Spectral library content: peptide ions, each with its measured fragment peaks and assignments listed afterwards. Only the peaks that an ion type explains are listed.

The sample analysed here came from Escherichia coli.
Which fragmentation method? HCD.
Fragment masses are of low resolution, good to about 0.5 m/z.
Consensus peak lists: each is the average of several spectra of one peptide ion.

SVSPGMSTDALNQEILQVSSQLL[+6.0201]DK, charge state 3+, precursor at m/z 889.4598
274.27	25	b3
355.17	25	y6++
381.26	38	y3
494.33	33	y4
622.35	17	y5
709.45	35	y6
796.48	100	y7
797.55	37	y7 M+1
895.54	89	y8
896.56	22	y8 M+1
933.43	18	b10
1006.61	32	y9-NH3
1023.59	64	y9
1024.59	24	y9 M+1
1136.64	82	y10
1137.64	36	y10 M+1
1249.74	34	y11
1378.84	17	y12
1417.61	27	b14
Estimated confidence: 99%

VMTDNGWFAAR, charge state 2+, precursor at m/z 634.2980
203.11	50	a2
228.14	6	y2-H2O
231.12	14	b2
246.15	9	y2
317.21	14	y3
464.31	28	y4
465.33	6	y4 M+1
561.24	5	b5
650.40	12	y5
707.43	26	y6
708.36	8	y6 M+1
821.48	42	y7
822.40	12	y7 M+1
919.37	6	y8-NH3
936.51	33	y8
937.45	11	y8 M+1
1020.45	9	y9-NH3
1037.46	100	y9
1038.43	42	y9 M+1
1168.52	13	y10
1169.52	7	y10 M+1
Estimated confidence: 99%